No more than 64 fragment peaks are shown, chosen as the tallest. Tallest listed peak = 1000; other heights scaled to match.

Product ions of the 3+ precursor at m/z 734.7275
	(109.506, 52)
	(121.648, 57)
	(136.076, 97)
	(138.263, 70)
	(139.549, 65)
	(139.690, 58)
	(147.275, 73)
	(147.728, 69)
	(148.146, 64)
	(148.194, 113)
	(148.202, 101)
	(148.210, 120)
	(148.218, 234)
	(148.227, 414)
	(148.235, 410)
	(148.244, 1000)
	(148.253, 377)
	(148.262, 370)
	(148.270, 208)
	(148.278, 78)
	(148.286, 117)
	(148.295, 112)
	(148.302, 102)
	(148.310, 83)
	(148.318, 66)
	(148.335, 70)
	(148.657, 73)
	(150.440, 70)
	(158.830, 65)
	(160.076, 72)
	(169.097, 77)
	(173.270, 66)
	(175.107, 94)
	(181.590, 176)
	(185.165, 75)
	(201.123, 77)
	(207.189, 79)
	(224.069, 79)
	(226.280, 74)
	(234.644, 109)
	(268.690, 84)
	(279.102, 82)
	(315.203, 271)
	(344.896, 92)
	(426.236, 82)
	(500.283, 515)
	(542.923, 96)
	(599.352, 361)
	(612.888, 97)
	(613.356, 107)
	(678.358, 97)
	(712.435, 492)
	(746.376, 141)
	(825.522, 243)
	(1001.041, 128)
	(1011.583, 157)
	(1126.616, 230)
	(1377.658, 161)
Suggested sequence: TTPSIIAYTQDGEILVGQPAK
Confidence: probable, 90%
Could also be: nothing close
Elemental formula: C98H160N24O33
Theoretical neutral mass: 2201.1580 Da
Precursor mass error: +1.2 ppm
Backbone bonds with an ion: 9 of 20
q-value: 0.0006
Peak annotations:
mz,ion
136.076,immonium Y
175.107,a2
201.123,y2-NH3
315.203,y3
426.236,y4-NH3
500.283,y5
599.352,y6
613.356,b6
678.358,y13 2+
712.435,y7
825.522,y8
1011.583,y10
1126.616,y11
1377.658,b13

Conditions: The proteins underwent trypsin digestion. Note that the instrument was Orbitrap Eclipse.